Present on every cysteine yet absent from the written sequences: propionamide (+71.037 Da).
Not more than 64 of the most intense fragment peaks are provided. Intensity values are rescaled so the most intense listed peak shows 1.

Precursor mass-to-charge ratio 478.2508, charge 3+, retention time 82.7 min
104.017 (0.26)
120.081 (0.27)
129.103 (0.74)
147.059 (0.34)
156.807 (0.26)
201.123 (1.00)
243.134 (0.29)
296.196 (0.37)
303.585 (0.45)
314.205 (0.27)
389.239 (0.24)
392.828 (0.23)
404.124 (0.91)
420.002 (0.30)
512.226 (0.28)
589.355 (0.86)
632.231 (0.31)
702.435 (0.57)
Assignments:
129.103	y1-H2O
201.123	a2
296.196	internal LSL-H2O
314.205	internal LSL
389.239	y3
404.124	internal CND
589.355	y5
632.231	b5
702.435	y6
Assignment: DICNDVLSLLEK
Estimated probability: 90%
Not ruled out: none found
PTMs: only the fixed ones
Elemental formula: C61H105N15O22S
Calculated mass: 1431.7279 Da
Error: +1.8 ppm
Protein match: 14-3-3 protein zeta/delta (YWHAZ, P63103)
Protein's organism: Bos taurus
Residues the ladder does not order: D1-D5, S8-L9, L10-K12

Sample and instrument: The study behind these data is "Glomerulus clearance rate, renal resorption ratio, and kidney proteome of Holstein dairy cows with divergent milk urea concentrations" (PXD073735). Derived from Bos taurus. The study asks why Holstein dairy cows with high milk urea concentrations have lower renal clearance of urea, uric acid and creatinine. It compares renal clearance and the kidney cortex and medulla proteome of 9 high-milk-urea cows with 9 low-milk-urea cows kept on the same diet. The sample: strain: German Holstein; material: kidney cortex and medulla; medium: total mixed ration, 15% crude protein. Enzyme used for proteolysis: trypsin. For these measurements the instrument was Q Exactive HF.